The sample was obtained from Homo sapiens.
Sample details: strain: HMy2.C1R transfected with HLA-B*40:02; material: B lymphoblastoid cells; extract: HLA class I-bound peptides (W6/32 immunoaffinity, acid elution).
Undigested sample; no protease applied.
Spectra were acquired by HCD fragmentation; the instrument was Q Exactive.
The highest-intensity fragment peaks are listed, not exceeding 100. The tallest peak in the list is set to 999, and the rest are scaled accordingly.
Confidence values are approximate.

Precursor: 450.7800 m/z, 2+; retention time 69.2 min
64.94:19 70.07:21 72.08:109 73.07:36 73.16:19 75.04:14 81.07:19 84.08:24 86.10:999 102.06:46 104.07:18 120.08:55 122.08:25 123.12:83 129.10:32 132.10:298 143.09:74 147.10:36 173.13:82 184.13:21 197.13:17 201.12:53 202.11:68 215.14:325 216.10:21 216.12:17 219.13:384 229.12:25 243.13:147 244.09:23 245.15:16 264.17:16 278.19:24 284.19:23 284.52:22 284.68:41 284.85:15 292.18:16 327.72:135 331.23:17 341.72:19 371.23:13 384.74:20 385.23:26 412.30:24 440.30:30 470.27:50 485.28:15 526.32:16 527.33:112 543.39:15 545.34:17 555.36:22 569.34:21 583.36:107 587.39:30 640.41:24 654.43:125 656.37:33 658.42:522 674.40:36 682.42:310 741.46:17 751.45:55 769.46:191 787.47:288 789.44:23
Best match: LEARLVSL [0.99]
Error: +1.6 ppm; Explained intensity: 75%; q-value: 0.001; Source protein: 26S proteasome non-ATPase regulatory subunit 11 (PSMD11, O00231); Observed mass: 899.545 Da
Fragment assignments: immonium V at 72.08 | immonium L/I at 86.10 | immonium E at 102.06 | y1 at 132.10 | y2-H2O at 201.12 | a2 at 215.14 | y2 at 219.13 | b2 at 243.13 | b5^2 at 292.18 | b6^2 at 341.72 | b7^2 at 385.23 | internal ARLV at 440.30 | b4 at 470.27 | a5 at 555.36 | b5 at 583.36 | y5 at 587.39 | y6-H2O at 640.41 | a6 at 654.43 | y6 at 658.42 | b6 at 682.42 | a7 at 741.46 | b7-H2O at 751.45 | b7 at 769.46 | y7 at 787.47